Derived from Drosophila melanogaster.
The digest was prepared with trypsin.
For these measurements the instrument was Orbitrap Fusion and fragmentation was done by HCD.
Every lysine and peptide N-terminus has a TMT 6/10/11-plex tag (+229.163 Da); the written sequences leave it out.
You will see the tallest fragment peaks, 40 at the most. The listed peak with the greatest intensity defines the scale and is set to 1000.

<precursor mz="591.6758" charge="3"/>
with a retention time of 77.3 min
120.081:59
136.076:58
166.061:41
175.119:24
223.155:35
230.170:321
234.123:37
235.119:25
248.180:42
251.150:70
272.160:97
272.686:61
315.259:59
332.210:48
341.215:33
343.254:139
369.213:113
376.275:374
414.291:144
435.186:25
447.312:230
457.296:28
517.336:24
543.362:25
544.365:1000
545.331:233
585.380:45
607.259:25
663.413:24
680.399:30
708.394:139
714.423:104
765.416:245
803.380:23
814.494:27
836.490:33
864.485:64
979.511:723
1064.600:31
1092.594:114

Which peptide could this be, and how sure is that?
LAMYGVDLHPAK
Probability correct: 99%
Other contenders: none in contention

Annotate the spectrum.
| m/z | ion |
|---|---|
| 136.08 | imm Y |
| 223.16 | internal LH-CO |
| 230.17 | tag ion |
| 235.12 | internal HP |
| 251.15 | internal LH |
| 272.69 | y3(2+) |
| 315.26 | a1 |
| 341.22 | y4(2+) |
| 343.25 | b1 |
| 376.28 | y1 |
| 414.29 | b2 |
| 435.19 | internal YGVD |
| 447.31 | y2 |
| 517.34 | a3 |
| 544.37 | y3 |
| 545.33 | b3 |
| 663.41 | y4-H2O |
| 680.40 | a4 |
| 708.39 | b4 |
| 765.42 | b5 |
| 836.49 | a6 |
| 864.49 | b6 |
| 979.51 | b7 |
| 1064.60 | a8 |
| 1092.59 | b8 |

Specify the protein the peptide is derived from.
Protein 4.1 homolog (cora, Q9V8R9), residues 216 to 227 (not unique: other genes encoding it, 1).

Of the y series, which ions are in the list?
y1, y2, y3 and y4.

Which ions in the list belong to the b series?
b1, b2, b3, b4, b5, b6, b7 and b8.

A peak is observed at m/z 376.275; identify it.
The peak at m/z 376.275 is the ion y1, which here means the last residue (K), charge 1+.